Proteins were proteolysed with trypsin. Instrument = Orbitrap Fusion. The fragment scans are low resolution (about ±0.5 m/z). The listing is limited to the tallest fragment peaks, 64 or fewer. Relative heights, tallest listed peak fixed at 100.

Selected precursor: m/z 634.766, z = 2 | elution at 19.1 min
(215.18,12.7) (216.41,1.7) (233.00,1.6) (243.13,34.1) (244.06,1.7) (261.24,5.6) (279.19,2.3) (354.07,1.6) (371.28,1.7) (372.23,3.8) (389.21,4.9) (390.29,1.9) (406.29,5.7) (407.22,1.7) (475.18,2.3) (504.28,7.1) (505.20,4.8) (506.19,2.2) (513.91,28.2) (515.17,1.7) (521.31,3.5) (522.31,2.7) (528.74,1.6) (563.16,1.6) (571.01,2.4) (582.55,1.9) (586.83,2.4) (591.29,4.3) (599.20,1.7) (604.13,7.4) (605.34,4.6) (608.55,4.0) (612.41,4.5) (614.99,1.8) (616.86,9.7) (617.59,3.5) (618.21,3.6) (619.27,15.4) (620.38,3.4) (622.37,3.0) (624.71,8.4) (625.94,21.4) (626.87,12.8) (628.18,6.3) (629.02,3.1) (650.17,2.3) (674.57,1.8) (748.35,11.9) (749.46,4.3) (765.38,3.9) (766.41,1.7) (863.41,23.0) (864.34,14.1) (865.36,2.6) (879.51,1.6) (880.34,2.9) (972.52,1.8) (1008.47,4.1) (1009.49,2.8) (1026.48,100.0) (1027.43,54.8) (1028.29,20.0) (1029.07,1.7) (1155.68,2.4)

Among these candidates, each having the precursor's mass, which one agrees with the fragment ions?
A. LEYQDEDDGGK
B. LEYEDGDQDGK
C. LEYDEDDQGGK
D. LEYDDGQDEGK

C
Matching the b and y ions to the spectrum gives 9 for A, 8 for B, 16 for C and 8 for D.

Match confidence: very high
Assigned peaks:
1026.48: y9
1027.43: y9 13C
243.13: b2
513.91: y9 2+
863.41: y8
625.94: parent-H2O 2+
619.27: y6
864.34: y8 13C
215.18: a2
748.35: y7
504.28: y5
406.29: b3
261.24: y3
389.21: y4
749.46: y7 13C
765.38: b6
372.23: y4-NH3
521.31: b4
620.38: y6 13C
622.37: a5
880.34: b7
650.17: b5
766.41: b6 13C
407.22: b3 13C